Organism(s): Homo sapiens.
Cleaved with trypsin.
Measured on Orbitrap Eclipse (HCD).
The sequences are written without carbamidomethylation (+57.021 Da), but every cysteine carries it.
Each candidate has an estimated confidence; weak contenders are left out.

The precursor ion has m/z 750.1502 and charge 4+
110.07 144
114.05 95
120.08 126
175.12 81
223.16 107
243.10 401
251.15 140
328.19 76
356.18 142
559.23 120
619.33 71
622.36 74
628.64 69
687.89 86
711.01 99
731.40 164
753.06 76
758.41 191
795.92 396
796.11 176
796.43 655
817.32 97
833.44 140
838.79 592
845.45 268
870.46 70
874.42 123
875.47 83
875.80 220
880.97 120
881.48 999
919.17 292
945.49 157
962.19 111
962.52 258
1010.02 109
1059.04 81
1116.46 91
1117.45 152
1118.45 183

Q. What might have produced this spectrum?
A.
* (+42.01)-AELQQLRVQEAVESMVKSLERENIR [very high, 99%]

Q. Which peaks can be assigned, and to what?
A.
114.05,b1
175.12,y1
243.10,b2
328.19,a3
356.18,b3
619.33,b10++
622.36,y10++
687.89,y11++
731.40,y12++
758.41,y19+++
795.92,y13++
796.11,y20+++
838.79,y21+++
845.45,y14++
880.97,y15++
881.48,b7
919.17,y23+++
945.49,y16++
962.19,y24+++
962.52,y24+++ isotope
1059.04,y18++

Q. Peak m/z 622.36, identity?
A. m/z 622.36 = y10++; the last 10 residues (VKSLERENIR), charge 2+.